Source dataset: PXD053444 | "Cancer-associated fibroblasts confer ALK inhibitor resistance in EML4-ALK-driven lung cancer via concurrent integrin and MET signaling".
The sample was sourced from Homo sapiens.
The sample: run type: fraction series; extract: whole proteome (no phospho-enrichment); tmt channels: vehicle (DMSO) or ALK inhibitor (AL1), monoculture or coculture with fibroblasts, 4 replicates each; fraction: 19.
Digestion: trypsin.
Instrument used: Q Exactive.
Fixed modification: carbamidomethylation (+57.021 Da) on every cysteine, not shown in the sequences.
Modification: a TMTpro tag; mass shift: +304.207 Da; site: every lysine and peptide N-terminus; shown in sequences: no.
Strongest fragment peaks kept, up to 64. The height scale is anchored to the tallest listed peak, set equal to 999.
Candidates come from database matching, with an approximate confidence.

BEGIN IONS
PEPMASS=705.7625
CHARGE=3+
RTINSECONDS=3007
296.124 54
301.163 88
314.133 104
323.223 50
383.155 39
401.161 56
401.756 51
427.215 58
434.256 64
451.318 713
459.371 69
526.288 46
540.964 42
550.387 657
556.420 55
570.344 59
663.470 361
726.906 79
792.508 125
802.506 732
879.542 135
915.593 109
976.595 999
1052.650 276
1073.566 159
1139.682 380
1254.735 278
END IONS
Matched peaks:
y1: 451.318
y2: 550.387
y3: 663.470
y4: 792.508
y5: 879.542
y6: 976.595
b4: 802.506
b4++: 401.756
b5: 915.593
b6: 1052.650
b7: 1139.682
b7++: 570.344
b10++: 726.906
PSE-H2O internal: 296.124
PSE internal: 314.133
PSEI internal: 427.215
PSEIV internal: 526.288
Leading candidate: RLIDLHSPSEIVK
Confidence in the match: high, 99%
Other candidates: none close
Elemental formula: C83[13C]14H165N21[15N]4O26
Explained intensity: 85%
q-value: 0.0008
Protein match: Small ribosomal subunit protein uS10 (RPS20, P60866)
Observed mass: 2114.266 Da